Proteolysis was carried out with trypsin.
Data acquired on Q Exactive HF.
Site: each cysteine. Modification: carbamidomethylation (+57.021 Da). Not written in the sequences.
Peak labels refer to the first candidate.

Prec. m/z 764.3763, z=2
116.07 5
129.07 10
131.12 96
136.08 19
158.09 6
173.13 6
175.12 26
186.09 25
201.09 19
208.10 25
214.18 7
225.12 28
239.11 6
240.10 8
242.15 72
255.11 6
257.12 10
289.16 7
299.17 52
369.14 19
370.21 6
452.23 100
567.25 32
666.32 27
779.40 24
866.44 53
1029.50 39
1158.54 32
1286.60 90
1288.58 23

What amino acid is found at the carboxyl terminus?
That is arginine (R).

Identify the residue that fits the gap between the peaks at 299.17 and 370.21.
The difference is 71.04, which corresponds to alanine (A), residue mass 71.04.

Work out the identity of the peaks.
{"129.07": "int GA", "136.08": "Y immonium", "158.09": "y1-NH3", "175.12": "y1", "186.09": "int QG", "201.09": "int AE", "225.12": "b2-NH3", "242.15": "b2", "257.12": "int QGA", "289.16": "y2", "299.17": "b3", "370.21": "b4", "452.23": "y3", "567.25": "y4", "666.32": "y5", "779.40": "y6", "866.44": "y7", "1029.50": "y8", "1158.54": "y9", "1286.60": "y11"}

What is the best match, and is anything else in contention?
- IQGAEYSLVDYNR 99%

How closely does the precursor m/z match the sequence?
Calculated m/z: 764.3755; error: +1.0 ppm.

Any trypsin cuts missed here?
It has none.

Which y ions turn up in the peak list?
y1, y2, y3, y4, y5, y6, y7, y8, y9 and y11.